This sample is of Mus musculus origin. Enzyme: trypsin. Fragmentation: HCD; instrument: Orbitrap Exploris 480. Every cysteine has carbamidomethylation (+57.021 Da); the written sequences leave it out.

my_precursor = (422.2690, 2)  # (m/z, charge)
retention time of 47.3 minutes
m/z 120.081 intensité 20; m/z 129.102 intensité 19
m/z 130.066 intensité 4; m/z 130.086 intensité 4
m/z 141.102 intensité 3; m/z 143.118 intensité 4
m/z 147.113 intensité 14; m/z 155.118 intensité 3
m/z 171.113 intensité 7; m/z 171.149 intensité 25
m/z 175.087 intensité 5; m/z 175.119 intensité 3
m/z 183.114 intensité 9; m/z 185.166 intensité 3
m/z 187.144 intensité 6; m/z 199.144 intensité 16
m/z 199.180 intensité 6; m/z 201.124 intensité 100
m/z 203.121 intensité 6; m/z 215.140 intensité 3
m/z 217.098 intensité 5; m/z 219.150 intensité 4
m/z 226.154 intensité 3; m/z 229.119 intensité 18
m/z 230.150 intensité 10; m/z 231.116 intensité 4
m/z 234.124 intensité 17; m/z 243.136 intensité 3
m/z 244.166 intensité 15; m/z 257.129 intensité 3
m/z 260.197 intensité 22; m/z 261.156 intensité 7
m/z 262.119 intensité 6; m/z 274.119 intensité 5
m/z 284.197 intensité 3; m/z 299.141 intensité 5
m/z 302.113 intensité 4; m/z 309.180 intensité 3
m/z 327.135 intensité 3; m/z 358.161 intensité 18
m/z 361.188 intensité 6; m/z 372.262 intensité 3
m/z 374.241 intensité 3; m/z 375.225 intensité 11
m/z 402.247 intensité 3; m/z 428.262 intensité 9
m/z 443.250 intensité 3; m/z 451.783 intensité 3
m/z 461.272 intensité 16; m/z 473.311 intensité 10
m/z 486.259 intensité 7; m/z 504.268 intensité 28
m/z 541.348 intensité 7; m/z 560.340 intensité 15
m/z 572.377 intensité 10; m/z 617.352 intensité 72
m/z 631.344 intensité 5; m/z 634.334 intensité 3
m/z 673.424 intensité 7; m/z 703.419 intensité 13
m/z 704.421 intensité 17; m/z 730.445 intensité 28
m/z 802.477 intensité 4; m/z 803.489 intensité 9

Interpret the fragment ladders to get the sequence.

The neutral mass calculated from the precursor m/z 422.2690 and charge 2+ is 842.523 Da.

Take water plus a proton (19.018) as the start and read the y series from the C-terminus:
y1 147.113: +128.095 = K
y? 261.156: +114.043 = perhaps N, or G + G
y? 374.241: +113.085 = L/I
y? 461.272: +87.031 = S
y? 560.340: +99.068 = V
y? 673.424: +113.084 = L/I
y? 730.445: +57.021 = G
The last y ion falls 113.09 short of MH+, which corresponds to L/I

b fragments, read from the N-terminus, starting with one proton (1.007):
b2 171.113: +170.106 = tentatively A + V, or G + L/I, order unknown
b3 284.197: +113.084 = L/I

Putting the steps together: LGLVSL<114.043>K. This is not a full sequence. Each L may be isoleucine.

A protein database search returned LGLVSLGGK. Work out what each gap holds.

Gap 114.043 -> GG (114.043)
Peptide mass: 842.523 Da (calculated).

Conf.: 0.99
Annotation: 129.102 (y1-H2O), 130.086 (y1-NH3), 143.118 (a2), 147.113 (y1), 171.113 (b2), 261.156 (y3), 284.197 (b3), 374.241 (y4), 461.272 (y5), 560.340 (y6), 673.424 (y7), 730.445 (y8)